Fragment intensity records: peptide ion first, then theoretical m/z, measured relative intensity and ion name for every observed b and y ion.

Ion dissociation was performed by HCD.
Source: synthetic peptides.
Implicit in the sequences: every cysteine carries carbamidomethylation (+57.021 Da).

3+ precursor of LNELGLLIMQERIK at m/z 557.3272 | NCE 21
147.113 1 y1
228.134 22 b2
260.197 1 y2
357.177 12 b3
402.723 1 y6(2+)
416.298 1 y3
459.265 2 y7(2+)
470.261 3 b4
515.807 5 y8(2+)
527.282 1 b5
545.341 1 y4
572.350 4 y9(2+)
600.860 78 y10(2+)
640.366 1 b6
657.402 37 y11(2+)
673.399 1 y5
705.892 1 b12(2+)
721.924 100 y12(2+)
753.451 1 b7
778.945 61 y13(2+)
804.440 2 y6
917.524 1 y7
1030.608 1 y8

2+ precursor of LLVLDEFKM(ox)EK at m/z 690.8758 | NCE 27
147.113 7 y1
227.175 100 b2
276.155 3 y2
326.244 48 b3
414.202 1 y6(2+)
423.191 12 y3
439.328 6 b4
471.715 5 y7(2+)
528.258 26 y8(2+)
551.286 8 y4
554.355 5 b5
577.792 99 y9(2+)
634.334 32 y10(2+)
683.397 4 b6
698.354 14 y5
827.397 17 y6
830.466 2 b7
942.424 51 y7
958.561 2 b8
1055.508 63 y8
1105.596 2 b9
1154.576 42 y9
1234.639 5 b10
1267.660 1 y10

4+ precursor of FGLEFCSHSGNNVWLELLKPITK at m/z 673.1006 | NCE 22
147.113 4 y1
205.097 27 b2
318.181 15 b3
447.224 18 b4
458.297 3 y4
489.711 3 b8(2+)
620.887 4 y10(2+)
646.027 3 y17(3+)
699.370 17 y18(3+)
725.314 9 b13(2+)
748.393 66 y19(3+)
791.407 88 y20(3+)
829.102 62 y21(3+)
848.109 79 y22(3+)
848.430 100 b22(3+)
856.491 5 y15(2+)
941.603 4 y8

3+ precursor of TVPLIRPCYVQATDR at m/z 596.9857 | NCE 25
175.119 1 y1
201.123 9 b2
295.648 1 y5(2+)
345.182 1 y6(2+)
391.194 1 y3
462.231 3 y4
590.289 5 y5
633.306 2 y10(2+)
689.358 1 y6
689.848 14 y11(2+)
746.390 8 y12(2+)
794.917 100 y13(2+)

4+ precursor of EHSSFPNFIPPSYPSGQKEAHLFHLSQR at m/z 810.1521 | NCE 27
175.119 5 y1
267.109 3 b2
343.151 1 b6(2+)
354.141 1 b3
390.210 1 y3
400.172 5 b7(2+)
473.706 13 b8(2+)
503.294 3 y4
519.286 1 y8(2+)
530.248 1 b9(2+)
554.804 2 y9(2+)
578.973 2 y15(3+)
588.241 13 b5
619.325 1 y10(2+)
627.301 1 b11(2+)
633.327 1 y16(3+)
640.353 3 y5
685.294 1 b6
694.689 7 y18(3+)
727.040 100 y19(3+)
787.421 7 y6
799.337 26 b7
819.429 1 y14(2+)
867.955 19 y15(2+)
900.505 3 y7
946.405 37 b8
949.487 5 y16(2+)
993.003 6 y17(2+)
1037.564 2 y8
1041.529 21 y18(2+)
1059.489 25 b9
1090.056 97 y19(2+)
1108.601 2 y9
1146.598 1 y20(2+)
1237.644 1 y10
1325.680 1 y23(2+)
1365.739 1 y11
1637.851 1 y14
1734.903 2 y15

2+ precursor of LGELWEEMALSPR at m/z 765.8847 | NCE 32
171.113 24 b2
175.119 6 y1
272.172 24 y2
300.155 65 b3
359.204 21 y3
413.239 11 b4
472.288 9 y4
543.325 18 y5
559.769 2 y9(2+)
599.319 5 b5
674.365 26 y6
728.361 3 b6
803.408 48 y7
857.404 2 b7
932.451 85 y8
988.444 1 b8
1059.482 3 b9
1118.530 100 y9
1231.614 22 y10
1360.657 2 y11
1417.678 7 y12

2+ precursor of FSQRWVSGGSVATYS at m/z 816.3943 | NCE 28
269.113 81 y2
370.161 26 y3
546.765 52 b10(2+)
631.817 22 b12(2+)
682.341 42 b13(2+)
705.347 28 b5
804.415 75 b6
891.447 32 b7
1092.522 51 b10
1191.591 89 b11
1262.628 100 b12
1363.675 51 b13

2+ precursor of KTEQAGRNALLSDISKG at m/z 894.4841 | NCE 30
204.134 27 y2
291.166 34 y3
404.250 19 y4
519.277 5 y5
535.291 11 b10(2+)
591.833 14 b11(2+)
606.309 18 y6
635.349 6 b12(2+)
692.863 100 b13(2+)
715.392 6 y14(2+)
749.405 31 b14(2+)
779.913 5 y15(2+)
792.921 34 b15(2+)
830.437 23 y16(2+)
856.968 47 b16(2+)
1069.575 14 b10
1182.659 22 b11
1301.717 7 y13
1384.718 34 b13
1497.802 6 b14

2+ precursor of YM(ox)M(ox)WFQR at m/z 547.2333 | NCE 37
175.119 47 y1
303.178 32 y2
311.106 36 b2
318.666 1 y4(2+)
392.184 2 y5(2+)
450.246 68 y3
458.141 9 b3
465.702 5 y6(2+)
636.325 100 y4
783.361 49 y5
930.396 6 y6

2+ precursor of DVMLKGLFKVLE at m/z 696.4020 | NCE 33
148.060 100 y1
215.103 68 b2
261.145 97 y2
346.143 62 b3
459.227 13 b4
566.333 36 b10(2+)
622.875 28 b11(2+)
757.428 17 b7
805.482 23 y7
904.496 21 b8
933.577 24 y8
1032.591 19 b9
1131.659 48 b10